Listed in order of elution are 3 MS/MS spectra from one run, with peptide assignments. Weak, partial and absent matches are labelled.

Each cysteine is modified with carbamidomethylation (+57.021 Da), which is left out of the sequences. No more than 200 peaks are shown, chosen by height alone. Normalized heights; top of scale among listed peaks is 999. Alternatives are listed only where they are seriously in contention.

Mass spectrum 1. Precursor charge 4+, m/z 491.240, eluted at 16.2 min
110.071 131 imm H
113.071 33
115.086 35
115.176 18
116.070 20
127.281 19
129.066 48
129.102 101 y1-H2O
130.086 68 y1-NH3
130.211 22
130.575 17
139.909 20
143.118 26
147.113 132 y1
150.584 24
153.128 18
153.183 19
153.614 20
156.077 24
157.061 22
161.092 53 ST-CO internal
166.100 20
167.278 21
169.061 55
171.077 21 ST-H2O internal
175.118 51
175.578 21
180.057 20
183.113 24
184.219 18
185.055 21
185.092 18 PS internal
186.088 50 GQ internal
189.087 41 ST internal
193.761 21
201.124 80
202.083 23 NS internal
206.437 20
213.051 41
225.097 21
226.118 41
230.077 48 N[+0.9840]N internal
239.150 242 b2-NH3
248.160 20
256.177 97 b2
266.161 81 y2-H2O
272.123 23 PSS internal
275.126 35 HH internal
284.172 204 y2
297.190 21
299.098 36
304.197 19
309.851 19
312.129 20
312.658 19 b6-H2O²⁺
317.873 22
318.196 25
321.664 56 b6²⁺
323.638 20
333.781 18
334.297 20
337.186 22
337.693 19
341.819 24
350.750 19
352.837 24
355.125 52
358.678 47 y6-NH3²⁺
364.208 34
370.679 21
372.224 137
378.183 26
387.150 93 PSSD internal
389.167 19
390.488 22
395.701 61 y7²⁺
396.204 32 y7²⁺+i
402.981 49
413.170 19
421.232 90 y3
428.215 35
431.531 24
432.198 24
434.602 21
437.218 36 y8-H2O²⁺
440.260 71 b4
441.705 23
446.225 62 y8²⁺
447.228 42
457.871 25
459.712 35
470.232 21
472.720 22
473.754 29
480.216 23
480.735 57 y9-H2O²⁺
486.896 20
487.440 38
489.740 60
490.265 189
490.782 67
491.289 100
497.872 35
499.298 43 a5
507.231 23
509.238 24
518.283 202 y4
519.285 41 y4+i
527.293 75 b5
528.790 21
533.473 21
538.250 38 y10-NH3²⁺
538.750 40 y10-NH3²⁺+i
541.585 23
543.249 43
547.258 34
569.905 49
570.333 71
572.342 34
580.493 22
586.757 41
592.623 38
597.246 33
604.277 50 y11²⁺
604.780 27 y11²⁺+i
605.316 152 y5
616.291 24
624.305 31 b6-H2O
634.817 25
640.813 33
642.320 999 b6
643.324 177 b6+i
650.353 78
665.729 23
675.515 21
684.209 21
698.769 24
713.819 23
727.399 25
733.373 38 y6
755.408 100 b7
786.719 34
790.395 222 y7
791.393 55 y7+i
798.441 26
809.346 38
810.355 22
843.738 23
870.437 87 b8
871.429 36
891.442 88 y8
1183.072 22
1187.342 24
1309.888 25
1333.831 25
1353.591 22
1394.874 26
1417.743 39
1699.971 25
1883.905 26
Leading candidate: VRPSSDLN[+0.9840]NSTGQSPHHK (55%); else VRPSSDLNN[+0.9840]STGQSPHHK (45%)
Localization is not certain.
Measured neutral mass: 1960.931 Da

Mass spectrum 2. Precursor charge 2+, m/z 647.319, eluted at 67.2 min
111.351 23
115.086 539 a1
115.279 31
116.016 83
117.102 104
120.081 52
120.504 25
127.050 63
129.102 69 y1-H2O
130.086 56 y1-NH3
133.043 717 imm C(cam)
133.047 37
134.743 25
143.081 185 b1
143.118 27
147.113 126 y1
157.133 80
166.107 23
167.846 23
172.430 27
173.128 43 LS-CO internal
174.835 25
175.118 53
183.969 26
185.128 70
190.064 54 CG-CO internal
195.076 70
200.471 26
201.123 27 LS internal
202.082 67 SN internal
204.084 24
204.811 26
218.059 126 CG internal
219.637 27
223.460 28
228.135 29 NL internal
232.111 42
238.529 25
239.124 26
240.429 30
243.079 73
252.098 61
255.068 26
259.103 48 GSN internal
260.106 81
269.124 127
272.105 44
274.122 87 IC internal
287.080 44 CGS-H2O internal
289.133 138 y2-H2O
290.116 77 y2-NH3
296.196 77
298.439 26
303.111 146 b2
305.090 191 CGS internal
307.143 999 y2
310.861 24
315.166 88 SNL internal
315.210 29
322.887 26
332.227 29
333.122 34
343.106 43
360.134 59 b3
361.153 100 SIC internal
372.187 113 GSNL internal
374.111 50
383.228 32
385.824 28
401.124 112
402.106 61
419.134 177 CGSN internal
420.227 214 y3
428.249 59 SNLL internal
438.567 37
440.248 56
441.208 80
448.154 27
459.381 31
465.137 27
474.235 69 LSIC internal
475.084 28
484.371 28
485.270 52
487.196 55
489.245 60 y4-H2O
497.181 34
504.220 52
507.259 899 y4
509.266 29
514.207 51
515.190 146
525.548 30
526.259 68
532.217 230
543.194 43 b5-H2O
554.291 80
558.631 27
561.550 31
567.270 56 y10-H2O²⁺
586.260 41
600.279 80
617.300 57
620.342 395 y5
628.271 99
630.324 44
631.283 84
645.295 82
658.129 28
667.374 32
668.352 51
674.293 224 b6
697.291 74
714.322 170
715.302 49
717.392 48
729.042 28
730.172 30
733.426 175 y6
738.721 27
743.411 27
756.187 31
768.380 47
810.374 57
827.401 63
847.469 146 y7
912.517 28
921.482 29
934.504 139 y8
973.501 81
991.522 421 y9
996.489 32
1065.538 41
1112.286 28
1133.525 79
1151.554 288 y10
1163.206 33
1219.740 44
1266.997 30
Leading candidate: [+43.0058]-VCGSNLLSICK (99%)
Chemical formula: C52H92N16O18S2
Share of listed intensity explained: 60%
Cleavages seen: 10 of 10
Measured neutral mass: 1292.623 Da

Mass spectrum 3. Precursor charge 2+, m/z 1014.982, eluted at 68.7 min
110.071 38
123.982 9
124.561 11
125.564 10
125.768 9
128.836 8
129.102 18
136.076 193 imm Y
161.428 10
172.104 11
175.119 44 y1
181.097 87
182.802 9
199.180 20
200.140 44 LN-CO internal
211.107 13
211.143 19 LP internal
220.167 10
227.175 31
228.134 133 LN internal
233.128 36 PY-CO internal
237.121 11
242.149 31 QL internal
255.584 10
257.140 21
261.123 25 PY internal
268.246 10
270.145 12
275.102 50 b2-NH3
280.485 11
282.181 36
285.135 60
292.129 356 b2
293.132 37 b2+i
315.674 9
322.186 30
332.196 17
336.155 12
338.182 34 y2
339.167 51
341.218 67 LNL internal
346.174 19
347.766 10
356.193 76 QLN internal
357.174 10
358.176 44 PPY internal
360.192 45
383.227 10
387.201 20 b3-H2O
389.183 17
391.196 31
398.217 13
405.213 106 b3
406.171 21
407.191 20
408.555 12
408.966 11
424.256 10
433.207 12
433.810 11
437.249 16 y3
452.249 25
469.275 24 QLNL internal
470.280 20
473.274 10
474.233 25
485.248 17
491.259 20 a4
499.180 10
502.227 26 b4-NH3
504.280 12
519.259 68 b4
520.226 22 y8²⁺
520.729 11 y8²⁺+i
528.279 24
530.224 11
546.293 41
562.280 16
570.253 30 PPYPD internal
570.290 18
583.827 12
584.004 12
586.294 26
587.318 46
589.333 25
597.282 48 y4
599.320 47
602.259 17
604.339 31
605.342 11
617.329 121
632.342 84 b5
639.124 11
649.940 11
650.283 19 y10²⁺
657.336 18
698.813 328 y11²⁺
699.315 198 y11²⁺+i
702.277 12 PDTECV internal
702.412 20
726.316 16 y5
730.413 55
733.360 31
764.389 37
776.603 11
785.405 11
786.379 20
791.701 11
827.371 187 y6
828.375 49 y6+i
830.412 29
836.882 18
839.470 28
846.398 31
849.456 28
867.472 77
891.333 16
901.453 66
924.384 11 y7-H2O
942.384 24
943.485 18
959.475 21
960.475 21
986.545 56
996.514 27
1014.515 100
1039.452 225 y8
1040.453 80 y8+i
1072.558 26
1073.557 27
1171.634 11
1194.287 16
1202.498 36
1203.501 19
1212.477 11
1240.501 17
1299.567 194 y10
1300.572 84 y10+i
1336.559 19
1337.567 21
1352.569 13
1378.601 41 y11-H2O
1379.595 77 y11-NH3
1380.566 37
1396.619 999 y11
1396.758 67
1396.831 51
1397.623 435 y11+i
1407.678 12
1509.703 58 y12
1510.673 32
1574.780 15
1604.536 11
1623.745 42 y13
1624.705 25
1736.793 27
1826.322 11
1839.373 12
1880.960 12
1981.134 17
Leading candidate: YQLNLPPYPDTECVYR picked at isotope +1 (90%)
Chemical formula: C92H134N22O28S
Share of listed intensity explained: 63%
Cleavages seen: 12 of 15
Measured neutral mass: 2027.949 Da (M+1 peak)

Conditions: The sample material stems from Homo sapiens. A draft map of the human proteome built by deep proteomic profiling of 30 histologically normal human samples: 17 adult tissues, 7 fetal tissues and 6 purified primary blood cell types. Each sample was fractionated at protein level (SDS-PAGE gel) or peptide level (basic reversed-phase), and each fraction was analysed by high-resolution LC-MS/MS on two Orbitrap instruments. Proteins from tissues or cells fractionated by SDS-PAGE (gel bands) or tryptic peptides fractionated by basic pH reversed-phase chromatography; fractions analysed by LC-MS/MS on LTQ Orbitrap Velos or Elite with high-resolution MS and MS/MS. Recorded for this sample: clinical group: histologically normal; time: adult; material: spinal cord; extract: basic reversed-phase peptide fractionation; method: basic reversed-phase fractionation, LTQ Orbitrap Elite; fraction: 17. Proteolysis was carried out with trypsin. Fragment ions were generated by HCD.